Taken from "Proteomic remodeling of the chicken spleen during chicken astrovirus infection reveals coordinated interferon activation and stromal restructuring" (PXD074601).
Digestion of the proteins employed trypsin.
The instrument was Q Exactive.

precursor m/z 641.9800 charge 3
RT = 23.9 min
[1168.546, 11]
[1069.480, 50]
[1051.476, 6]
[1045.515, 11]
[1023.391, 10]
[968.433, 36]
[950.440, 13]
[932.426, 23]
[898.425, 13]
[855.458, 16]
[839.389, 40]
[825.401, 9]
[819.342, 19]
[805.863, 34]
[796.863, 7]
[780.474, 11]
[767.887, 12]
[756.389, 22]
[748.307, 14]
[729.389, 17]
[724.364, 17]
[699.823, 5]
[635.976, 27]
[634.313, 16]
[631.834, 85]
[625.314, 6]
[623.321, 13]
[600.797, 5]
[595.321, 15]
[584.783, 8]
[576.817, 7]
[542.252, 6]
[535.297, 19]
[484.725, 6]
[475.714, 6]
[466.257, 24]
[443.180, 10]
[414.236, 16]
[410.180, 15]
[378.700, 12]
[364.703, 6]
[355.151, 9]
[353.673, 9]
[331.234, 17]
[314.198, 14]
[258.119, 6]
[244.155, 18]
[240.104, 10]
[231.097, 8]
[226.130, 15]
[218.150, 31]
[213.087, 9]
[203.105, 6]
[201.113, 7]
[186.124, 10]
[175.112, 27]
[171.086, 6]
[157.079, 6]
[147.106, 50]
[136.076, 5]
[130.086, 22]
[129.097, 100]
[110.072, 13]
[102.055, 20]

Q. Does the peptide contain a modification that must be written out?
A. No, nothing to report.

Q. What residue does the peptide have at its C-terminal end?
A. Arginine (R).

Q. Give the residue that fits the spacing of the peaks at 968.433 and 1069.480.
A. The residue mass of threonine (T) is 101.048, which matches the gap of 101.047.

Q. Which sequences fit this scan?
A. KGKPDTEVTEDEEYKR (high, 99%)

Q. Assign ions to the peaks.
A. {"y4": 595.321, "y5 +E": 724.364, "y6 +D": 839.389, "y7 +E": 968.433, "y7²⁺": 484.725, "y8 +T": 1069.480, "y9 +V": 1168.546, "y9²⁺": 584.783, "y11²⁺ +TE": 699.823, "y13²⁺ +PD": 805.863, "y15²⁺ +GK": 898.425, "b2 +KG": 186.124, "b7": 756.389, "b7²⁺": 378.700, "b8 +V": 855.458, "b11²⁺ +TED": 600.797, "y7-H2O²⁺": 475.714, "y8-H2O": 1051.476, "y13-H2O²⁺": 796.863, "parent-H2O³⁺": 635.976, "int PDTE": 443.180, "immonium E": 102.055, "immonium Y": 136.076}